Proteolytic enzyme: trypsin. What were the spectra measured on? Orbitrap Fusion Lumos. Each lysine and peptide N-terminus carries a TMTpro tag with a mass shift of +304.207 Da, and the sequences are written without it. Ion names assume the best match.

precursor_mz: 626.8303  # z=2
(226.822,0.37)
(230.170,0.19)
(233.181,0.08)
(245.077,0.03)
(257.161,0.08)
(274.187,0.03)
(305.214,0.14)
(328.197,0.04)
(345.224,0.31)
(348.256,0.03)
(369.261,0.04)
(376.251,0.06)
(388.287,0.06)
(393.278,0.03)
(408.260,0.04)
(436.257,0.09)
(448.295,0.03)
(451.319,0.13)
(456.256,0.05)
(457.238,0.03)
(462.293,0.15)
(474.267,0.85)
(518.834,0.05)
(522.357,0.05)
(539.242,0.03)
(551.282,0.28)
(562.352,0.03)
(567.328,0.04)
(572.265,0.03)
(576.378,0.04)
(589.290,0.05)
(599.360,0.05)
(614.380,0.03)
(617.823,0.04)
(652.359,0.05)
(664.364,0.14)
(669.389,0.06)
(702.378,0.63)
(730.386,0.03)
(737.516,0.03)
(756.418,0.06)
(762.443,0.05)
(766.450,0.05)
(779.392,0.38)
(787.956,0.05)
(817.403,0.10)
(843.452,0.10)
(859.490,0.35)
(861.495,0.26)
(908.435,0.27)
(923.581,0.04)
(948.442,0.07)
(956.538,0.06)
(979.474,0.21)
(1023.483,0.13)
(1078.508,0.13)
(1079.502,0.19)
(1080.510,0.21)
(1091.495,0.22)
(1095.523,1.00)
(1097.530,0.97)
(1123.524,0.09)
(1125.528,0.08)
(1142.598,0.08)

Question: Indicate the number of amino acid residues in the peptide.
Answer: A total of 8 residues.

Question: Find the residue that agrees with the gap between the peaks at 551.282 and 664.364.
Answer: The residue mass of leucine or isoleucine (L/I) is 113.084, which matches the gap of 113.082.

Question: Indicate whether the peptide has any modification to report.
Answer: The answer is no.

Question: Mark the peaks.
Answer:
274.187 → y(2)
345.224 → y(3)
474.267 → y(4)
589.290 → y(5)
702.378 → y(6)
817.403 → y(7)
436.257 → b(1)
551.282 → b(2)
664.364 → b(3)
779.392 → b(4)
908.435 → b(5)
979.474 → b(6)
257.161 → y(2)-NH3
328.197 → y(3)-NH3
456.256 → y(4)-H2O
457.238 → y(4)-NH3
572.265 → y(5)-NH3
408.260 → a(1)
617.823 → parent-H2O++
305.214 → intact tag

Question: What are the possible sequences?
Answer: MDIDEAVR
Est. probability: 0.99
Alternative assignments: none close